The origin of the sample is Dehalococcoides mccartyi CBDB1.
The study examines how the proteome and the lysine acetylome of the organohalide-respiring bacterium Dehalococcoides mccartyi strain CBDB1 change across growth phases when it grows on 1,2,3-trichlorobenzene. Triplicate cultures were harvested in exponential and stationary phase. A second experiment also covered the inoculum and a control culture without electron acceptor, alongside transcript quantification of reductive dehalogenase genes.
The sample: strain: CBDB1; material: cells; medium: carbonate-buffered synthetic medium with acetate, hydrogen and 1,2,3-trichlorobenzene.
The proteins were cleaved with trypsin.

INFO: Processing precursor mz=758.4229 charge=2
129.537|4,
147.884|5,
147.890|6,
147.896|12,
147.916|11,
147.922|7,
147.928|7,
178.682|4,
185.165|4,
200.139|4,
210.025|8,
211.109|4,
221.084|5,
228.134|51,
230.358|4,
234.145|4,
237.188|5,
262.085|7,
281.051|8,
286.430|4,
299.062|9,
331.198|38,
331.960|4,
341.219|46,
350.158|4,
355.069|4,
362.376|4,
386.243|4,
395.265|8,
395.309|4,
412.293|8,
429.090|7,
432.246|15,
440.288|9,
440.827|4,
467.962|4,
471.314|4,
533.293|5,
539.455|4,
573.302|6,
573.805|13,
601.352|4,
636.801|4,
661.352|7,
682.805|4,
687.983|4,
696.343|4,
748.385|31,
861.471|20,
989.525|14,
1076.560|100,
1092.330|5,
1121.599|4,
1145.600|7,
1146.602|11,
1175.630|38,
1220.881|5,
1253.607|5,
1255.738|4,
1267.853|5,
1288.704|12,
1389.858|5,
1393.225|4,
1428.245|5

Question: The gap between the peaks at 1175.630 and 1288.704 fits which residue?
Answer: The residue mass of leucine or isoleucine (L/I) is 113.084, which matches the gap of 113.074.

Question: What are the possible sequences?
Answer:
1) LNLVSQLSQTTPSK 0.99

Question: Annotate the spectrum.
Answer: 200.139 -> a2, 211.109 -> b2-17, 228.134 -> b2, 234.145 -> y2, 331.198 -> y3, 341.219 -> b3, 412.293 -> a4, 432.246 -> y4, 440.288 -> b4, 533.293 -> y5, 661.352 -> y6, 748.385 -> y7, 861.471 -> y8, 989.525 -> y9, 1076.560 -> y10, 1175.630 -> y11, 1288.704 -> y12

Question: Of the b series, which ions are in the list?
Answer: b2, b3 and b4.

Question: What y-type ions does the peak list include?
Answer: y2, y3, y4, y5, y6, y7, y8, y9, y10, y11 and y12.

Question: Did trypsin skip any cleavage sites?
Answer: None.

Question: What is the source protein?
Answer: Phosphoglycerate mutase,2,3-bisphosphoglycerate-independent (cbdbA718, A0A916KM86), residues 4 to 17.